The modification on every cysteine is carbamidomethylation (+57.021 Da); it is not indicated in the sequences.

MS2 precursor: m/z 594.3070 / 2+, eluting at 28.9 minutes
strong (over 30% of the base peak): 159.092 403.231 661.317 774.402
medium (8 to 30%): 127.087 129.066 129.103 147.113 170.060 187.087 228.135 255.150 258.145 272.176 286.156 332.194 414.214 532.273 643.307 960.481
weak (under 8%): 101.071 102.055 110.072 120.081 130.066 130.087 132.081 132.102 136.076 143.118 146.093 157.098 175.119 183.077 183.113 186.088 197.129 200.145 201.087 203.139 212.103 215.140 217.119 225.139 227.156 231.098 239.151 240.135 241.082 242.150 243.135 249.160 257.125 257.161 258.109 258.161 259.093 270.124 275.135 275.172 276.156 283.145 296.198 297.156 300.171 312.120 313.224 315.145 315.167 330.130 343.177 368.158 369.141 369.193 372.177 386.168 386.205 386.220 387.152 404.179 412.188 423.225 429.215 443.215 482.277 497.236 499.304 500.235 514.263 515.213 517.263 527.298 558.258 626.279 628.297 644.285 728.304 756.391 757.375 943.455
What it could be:
1) AGVWLEEAGQK (very strong)
Formula: C53H82N14O17
Bond coverage: 9 of 10
Protein: Plectin (PLEC, Q15149)
Position in protein: 3164-3174
Taxon: Homo sapiens
Order taken from the database: A1-G2
Explained peaks: 147.113 (y1+) | 275.172 (y2+) | 332.194 (y3+) | 403.231 (y4+) | 532.273 (y5+) | 661.317 (y6+) | 774.402 (y7+) | 960.481 (y8+) | 129.066 (b2+) | 228.135 (b3+) | 414.214 (b4+) | 527.298 (b5+) | 129.103 (y1-H2O+) | 130.087 (y1-NH3+) | 257.161 (y2-H2O+) | 258.145 (y2-NH3+) | 315.167 (y3-NH3+) | 386.205 (y4-NH3+) | 514.263 (y5-H2O+) | 643.307 (y6-H2O+) | 644.285 (y6-NH3+) | 756.391 (y7-H2O+) | 757.375 (y7-NH3+) | 943.455 (y8-NH3+) | 101.071 (a2+) | 386.220 (a4+) | 499.304 (a5+) | 157.098 (internal GV) | 183.077 (internal EA-H2O) | 186.088 (internal GQ) | 201.087 (internal EA) | 215.140 (internal LE-CO) | 231.098 (internal EE-CO) | 241.082 (internal EE-H2O) | 243.135 (internal LE) | 257.125 (internal AGQ) | 258.109 (internal EAG) | 258.161 (internal VW-CO) | 259.093 (internal EE) | 272.176 (internal WL-CO) | 286.156 (internal VW) | 300.171 (internal WL) | 312.120 (internal EEA-H2O) | 330.130 (internal EEA) | 343.177 (internal GVW) | 372.177 (internal LEE) | 386.168 (internal EAGQ) | 387.152 (internal EEAG) | 429.215 (internal WLE) | 443.215 (internal LEEA) | 558.258 (internal WLEE) | 102.055 (immonium E) | 159.092 (immonium W)

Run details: Biological source: Homo sapiens. Recorded for this sample: clinical group: histologically normal; time: adult; material: monocytes; extract: basic reversed-phase peptide fractionation; method: basic reversed-phase fractionation, LTQ Orbitrap Velos; fraction: 16. MS/MS fragmentation: HCD.